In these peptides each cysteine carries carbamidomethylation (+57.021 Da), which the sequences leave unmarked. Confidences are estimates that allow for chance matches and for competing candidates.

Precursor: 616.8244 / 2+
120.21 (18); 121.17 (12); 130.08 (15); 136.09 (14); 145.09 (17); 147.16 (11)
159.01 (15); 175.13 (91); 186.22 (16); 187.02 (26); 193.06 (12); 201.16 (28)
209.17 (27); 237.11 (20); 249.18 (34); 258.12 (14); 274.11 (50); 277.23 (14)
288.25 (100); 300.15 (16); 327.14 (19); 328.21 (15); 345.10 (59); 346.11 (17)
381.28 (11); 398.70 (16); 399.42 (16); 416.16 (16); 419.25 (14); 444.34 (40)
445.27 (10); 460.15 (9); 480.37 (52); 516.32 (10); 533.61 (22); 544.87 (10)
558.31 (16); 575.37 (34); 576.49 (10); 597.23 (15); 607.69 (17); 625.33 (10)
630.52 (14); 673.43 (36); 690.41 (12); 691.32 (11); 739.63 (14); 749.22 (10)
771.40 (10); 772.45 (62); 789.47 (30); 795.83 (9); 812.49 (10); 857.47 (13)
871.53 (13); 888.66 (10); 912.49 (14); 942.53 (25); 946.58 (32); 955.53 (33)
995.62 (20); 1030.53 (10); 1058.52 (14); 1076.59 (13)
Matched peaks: 175.13 [y1+]; 444.34 [y3+]; 575.37 [y4+]; 690.41 [y5+]; 789.47 [y6+]; 888.66 [y7+]; 480.37 [y8++]; 544.87 [y9++]; 145.09 [b2+]; 274.11 [b3+]; 345.10 [b4+]; 1058.52 [b10+]; 558.31 [y4-NH3+]; 772.45 [y6-NH3+]; 871.53 [y7-NH3+]; 942.53 [y8-NH3+]; 327.14 [b4-H2O+]; 771.40 [b8-H2O+]; 1030.53 [a10+]; 445.27 [y3+ iso1]; 576.49 [y4+ iso1]
Candidate: SGEAVVDMLRR (near certain, 99%)
Modified residues: none
Calculated mass: 1231.6343 Da
Precursor mass error: -0.0 ppm
Cleavages seen: 8 of 10
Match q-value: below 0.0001
Precursor neutral mass: 1231.634 Da

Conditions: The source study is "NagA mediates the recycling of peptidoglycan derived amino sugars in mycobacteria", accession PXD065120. Sample: Mycolicibacterium smegmatis. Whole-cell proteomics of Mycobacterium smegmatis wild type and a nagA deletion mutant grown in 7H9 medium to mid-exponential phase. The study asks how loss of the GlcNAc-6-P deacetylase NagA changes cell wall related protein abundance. Sample details: material: whole cells; medium: Middlebrook 7H9; time: mid-exponential phase (OD600 0.8); genotype: wild type. Digestion: trypsin. Instrument = Orbitrap Fusion. Expect fragment mass errors of up to 0.5 m/z.